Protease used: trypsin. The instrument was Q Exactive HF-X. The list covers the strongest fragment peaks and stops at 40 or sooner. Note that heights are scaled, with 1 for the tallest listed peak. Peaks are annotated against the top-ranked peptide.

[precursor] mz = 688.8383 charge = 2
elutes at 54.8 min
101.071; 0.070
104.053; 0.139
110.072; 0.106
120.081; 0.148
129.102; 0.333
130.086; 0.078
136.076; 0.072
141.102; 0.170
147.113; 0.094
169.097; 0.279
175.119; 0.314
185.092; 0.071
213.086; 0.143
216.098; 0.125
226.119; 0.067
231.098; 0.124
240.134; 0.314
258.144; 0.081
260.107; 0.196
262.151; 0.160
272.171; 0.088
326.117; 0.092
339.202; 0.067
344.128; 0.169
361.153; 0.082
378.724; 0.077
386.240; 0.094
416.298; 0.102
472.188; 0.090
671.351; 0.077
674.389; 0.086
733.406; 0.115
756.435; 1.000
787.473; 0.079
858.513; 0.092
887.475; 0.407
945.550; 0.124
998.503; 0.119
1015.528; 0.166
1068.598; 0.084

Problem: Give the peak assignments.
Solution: 756.44 y(6); 887.48 y(7); 175.12 y(1); 260.11 internal MQ; 344.13 b(3)-H2O; 1015.53 y(8); 213.09 b(2)-H2O; 104.05 imm. M; 231.10 b(2); 998.50 y(8)-NH3; 416.30 y(3); 472.19 b(4)-H2O; 361.15 internal TMQ; 378.72 y(6)^2+; 101.07 imm. Q; 226.12 internal PQ

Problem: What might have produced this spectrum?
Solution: ETMQMPQDIKR
Confidence: 99%